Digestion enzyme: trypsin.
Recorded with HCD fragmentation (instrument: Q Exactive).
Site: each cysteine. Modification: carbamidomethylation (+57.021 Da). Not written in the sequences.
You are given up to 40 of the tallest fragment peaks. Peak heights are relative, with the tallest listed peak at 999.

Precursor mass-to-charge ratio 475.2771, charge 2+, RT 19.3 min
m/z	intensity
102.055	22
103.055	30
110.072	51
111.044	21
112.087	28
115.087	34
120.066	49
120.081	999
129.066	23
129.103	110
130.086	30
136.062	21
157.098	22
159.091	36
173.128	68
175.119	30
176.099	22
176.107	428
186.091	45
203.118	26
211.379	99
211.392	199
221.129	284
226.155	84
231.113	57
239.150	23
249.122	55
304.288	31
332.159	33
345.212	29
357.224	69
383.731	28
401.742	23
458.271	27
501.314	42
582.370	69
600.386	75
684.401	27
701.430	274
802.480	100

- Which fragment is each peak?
  120.066 y1 +T, 345.212 y3 +PK, 501.314 y4 +R, 600.386 y5 +V, 701.430 y6 +T, 802.480 y7 +T, 401.742 y7^2, 249.122 b2 +FT, 102.055 y1-H2O, 582.370 y5-H2O, 684.401 y6-NH3, 231.113 b2-H2O, 332.159 b3-H2O, 221.129 a2, 226.155 internal-PK, 357.224 internal-TVR, 458.271 internal-TTVR, 112.087 Imm-R-NH3, 120.081 Imm-F

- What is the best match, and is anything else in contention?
  FTTVRPKT
Match probability: 99%

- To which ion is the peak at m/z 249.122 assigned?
  Assignment for m/z 249.122: b2, i.e. the first 2 residues (FT), charge 1+.

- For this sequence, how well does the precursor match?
  m/z (calc) = 475.2769; error = +0.4 ppm.